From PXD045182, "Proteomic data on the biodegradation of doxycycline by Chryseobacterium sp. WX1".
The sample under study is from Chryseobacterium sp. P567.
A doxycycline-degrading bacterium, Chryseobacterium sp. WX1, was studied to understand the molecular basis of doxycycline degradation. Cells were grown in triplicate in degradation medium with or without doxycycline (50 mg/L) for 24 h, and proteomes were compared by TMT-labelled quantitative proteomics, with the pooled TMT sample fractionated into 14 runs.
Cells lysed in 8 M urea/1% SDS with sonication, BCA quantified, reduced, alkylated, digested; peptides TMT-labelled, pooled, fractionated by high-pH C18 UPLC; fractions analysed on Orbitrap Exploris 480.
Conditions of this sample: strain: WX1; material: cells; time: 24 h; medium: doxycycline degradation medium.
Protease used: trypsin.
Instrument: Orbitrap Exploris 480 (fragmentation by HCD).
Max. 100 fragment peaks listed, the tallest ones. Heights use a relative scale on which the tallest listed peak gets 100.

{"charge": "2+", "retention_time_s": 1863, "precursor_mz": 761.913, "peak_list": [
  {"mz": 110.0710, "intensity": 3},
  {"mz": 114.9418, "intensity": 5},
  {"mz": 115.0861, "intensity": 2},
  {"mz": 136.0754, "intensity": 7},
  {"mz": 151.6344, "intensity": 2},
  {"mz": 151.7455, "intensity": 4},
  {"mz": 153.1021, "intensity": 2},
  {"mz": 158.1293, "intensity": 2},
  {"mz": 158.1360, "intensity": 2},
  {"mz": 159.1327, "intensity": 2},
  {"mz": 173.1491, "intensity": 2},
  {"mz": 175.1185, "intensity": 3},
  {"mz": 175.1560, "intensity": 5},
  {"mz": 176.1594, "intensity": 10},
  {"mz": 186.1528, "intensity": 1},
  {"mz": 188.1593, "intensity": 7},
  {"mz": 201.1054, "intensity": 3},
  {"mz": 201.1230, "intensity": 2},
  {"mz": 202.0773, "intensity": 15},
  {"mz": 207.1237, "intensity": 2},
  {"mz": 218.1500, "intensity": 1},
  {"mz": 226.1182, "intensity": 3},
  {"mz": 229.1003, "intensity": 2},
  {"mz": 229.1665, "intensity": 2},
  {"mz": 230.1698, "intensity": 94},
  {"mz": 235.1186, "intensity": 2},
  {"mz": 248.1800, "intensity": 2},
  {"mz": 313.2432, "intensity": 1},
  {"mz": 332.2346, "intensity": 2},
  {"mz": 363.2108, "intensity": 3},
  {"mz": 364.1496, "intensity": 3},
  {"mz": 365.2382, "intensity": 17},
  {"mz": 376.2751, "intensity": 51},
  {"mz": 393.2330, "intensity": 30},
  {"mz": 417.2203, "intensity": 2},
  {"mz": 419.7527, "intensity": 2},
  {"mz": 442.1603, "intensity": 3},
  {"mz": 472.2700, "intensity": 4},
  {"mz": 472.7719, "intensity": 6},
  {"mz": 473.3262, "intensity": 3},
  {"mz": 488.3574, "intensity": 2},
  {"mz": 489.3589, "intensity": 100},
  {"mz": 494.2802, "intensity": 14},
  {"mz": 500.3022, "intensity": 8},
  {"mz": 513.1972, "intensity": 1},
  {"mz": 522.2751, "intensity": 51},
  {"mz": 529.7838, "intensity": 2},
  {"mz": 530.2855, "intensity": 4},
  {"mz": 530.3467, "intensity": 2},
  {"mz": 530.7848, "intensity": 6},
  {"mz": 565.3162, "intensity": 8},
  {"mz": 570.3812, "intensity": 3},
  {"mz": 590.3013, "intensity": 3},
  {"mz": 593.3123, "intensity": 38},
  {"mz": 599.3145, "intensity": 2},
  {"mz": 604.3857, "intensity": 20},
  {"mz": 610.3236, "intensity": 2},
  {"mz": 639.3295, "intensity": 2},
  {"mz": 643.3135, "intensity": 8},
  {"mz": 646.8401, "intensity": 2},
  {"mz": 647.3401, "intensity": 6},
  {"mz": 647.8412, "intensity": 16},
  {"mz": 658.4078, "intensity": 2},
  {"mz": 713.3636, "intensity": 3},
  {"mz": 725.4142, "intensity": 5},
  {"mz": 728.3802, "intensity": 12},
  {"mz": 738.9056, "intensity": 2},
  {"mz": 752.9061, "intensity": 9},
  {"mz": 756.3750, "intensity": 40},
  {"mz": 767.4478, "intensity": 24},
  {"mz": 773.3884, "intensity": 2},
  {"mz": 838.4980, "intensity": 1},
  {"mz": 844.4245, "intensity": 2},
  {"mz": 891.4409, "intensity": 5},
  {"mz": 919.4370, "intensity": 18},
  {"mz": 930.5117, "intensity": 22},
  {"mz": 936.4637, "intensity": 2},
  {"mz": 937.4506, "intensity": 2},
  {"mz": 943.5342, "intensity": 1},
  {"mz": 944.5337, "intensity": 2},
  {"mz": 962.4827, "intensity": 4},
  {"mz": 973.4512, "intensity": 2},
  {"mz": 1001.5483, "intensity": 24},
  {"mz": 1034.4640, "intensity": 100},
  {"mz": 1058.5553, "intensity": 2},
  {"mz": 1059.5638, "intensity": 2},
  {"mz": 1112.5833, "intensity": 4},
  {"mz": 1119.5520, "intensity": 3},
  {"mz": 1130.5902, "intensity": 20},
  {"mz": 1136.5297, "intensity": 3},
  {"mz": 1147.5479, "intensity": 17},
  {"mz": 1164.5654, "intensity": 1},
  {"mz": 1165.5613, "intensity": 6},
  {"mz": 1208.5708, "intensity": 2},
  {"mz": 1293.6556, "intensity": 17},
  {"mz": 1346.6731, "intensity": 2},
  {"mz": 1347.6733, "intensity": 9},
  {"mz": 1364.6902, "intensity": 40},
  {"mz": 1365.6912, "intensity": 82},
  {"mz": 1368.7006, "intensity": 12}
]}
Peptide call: [TMT6plex]-YEAYYDIK[TMT6plex]
Probability correct: 0.99
Elemental formula: C67[13C]8H109N11[15N]2O20 | Monoisotopic mass: 1521.8121 Da | Stretches of unproven order: none
Assignments: [(136.0754, "imm Y"), (230.1698, "tag ion"), (364.1496, "EAY internal"), (365.2382, "a(1)"), (376.2751, "y(1)"), (393.2330, "b(1)"), (442.1603, "YYD internal"), (489.3589, "y(2)"), (494.2802, "a(2)"), (513.1972, "AYYD internal"), (522.2751, "b(2)"), (565.3162, "a(3)"), (593.3123, "b(3)"), (604.3857, "y(3)"), (728.3802, "a(4)"), (752.9061, "parent-H2O^2"), (756.3750, "b(4)"), (767.4478, "y(4)"), (891.4409, "a(5)"), (919.4370, "b(5)"), (930.5117, "y(5)"), (1001.5483, "y(6)"), (1034.4640, "b(6)"), (1112.5833, "y(7)-H2O"), (1119.5520, "a(7)"), (1130.5902, "y(7)"), (1147.5479, "b(7)")]